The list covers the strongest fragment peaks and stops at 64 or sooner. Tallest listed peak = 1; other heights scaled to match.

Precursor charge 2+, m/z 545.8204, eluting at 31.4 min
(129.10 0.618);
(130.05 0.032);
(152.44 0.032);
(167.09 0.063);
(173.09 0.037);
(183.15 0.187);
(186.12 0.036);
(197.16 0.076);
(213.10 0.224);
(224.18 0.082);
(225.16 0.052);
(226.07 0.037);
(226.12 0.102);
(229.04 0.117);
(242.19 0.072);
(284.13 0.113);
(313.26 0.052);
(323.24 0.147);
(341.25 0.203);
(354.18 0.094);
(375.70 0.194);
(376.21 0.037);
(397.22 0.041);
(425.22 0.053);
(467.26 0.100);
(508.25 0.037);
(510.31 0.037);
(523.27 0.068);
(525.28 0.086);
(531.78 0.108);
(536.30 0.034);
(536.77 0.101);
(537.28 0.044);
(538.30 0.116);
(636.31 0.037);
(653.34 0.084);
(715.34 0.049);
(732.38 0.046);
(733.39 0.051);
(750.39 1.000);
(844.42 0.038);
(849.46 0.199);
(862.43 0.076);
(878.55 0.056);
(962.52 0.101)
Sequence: KLVPQQLAH[+57.0215] [0.90]
Modified residues: carbamidomethylation on H9
Calculated monoisotopic mass: 1089.6295 Da
Mass error: -3.0 ppm
Matched intensity: 60%
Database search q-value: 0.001
From protein: Cytochrome c oxidase subunit 5B, mitochondrial (COX5B, P10606)
Taxon: Homo sapiens
Measured neutral mass: 1089.626 Da
Residues whose order the peaks leave open: K1-L2
Identified fragments:
213.10 y1
284.13 y2
397.22 y3
525.28 y4
653.34 y5
750.39 y6
375.70 y6²⁺
849.46 y7
242.19 b2
341.25 b3
878.55 b8
508.25 y4-NH3
636.31 y5-NH3
224.18 b2-H2O
225.16 b2-NH3
323.24 b3-H2O
313.26 a3
226.12 int PQ
354.18 int PQQ
467.26 int PQQL
538.30 int PQQLA

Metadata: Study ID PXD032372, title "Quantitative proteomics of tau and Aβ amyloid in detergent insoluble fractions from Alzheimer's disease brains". This sample is of Homo sapiens origin. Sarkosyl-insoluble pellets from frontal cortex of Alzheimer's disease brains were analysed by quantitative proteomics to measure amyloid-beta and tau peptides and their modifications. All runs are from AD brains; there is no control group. 1% sarkosyl extraction of frontal cortex, 100,000g pellet, trypsin or Lys-N digestion, stable isotope labelled standards, label-free LC-MS/MS on Orbitrap. Sample conditions: material: frontal cortex; clinical group: Alzheimer's disease. Digestion of the proteins employed Lys-N. Acquired on Orbitrap Eclipse with HCD.